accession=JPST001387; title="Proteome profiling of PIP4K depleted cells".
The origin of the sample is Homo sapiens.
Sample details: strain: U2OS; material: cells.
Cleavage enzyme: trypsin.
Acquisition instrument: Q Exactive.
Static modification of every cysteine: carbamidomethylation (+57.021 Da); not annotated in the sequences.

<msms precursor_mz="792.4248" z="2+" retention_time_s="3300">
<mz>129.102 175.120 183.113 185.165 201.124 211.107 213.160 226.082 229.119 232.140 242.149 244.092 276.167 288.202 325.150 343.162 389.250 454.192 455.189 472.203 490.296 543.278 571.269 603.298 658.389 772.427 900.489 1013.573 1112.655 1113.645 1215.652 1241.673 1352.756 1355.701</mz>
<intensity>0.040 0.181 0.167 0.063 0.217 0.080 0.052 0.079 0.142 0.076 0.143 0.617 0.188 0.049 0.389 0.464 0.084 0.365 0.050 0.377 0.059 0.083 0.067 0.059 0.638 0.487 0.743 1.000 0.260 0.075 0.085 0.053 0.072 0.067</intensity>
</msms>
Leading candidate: EVNEVIQNPATITR 99%
Modified residues: none
Elemental formula: C67H114N20O24
Calculated mass: 1582.8315 Da
Mass error: +2.2 ppm
Explained intensity: 90%
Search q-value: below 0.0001
Organism: Homo sapiens
Precursor neutral mass: 1582.835 Da
Order taken from the database: E1-V2, P9-A10
Explained peaks:
175.120 y1
185.165 int. VI-CO
201.124 a2
211.107 b2-H2O
213.160 int. VI
226.082 int. NE-H2O
229.119 b2
242.149 int. IQ
244.092 int. NE
276.167 y2
325.150 b3-H2O
343.162 b3
389.250 y3
454.192 b4-H2O
472.203 b4
490.296 y4
543.278 a5
571.269 b5
658.389 y6
772.427 y7
900.489 y8
1013.573 y9
1112.655 y10
1241.673 y11